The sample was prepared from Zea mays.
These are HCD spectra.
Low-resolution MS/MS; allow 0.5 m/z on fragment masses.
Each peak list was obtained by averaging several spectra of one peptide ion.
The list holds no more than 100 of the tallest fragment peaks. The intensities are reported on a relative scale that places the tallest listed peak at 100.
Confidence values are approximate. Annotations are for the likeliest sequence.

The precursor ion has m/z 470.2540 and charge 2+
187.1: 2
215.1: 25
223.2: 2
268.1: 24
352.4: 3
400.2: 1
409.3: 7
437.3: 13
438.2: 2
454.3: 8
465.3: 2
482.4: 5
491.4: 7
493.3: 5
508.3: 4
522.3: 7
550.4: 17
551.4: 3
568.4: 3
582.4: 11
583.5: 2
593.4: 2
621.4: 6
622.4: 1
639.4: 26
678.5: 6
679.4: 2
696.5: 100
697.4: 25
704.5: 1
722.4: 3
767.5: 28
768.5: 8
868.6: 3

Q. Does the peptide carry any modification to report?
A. No modification to report.

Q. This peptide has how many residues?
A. Length: 11 residues.

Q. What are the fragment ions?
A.
y(4)-NH3 437.3
y(4)-NH3 iso1 438.2
y(4) 454.3
y(5)-NH3 508.3
y(6) 582.4
y(6) iso1 583.5
y(7)-H2O 621.4
y(7) 639.4
y(8)-H2O 678.5
y(8) 696.5
y(8) iso1 697.4
y(9) 767.5
y(9) iso1 768.5
y(10) 868.6

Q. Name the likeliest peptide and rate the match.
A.
#1 ATAGGGAGHLK	firm, 99%

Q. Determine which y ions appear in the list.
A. y4, y6, y7, y8, y9 and y10.

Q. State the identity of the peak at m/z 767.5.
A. m/z 767.5 is due to y(9), that is, the last 9 residues (AGGGAGHLK), charge 1+.

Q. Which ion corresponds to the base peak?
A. m/z 696.5 is assigned as y(8), that is, the last 8 residues (GGGAGHLK), charge 1+.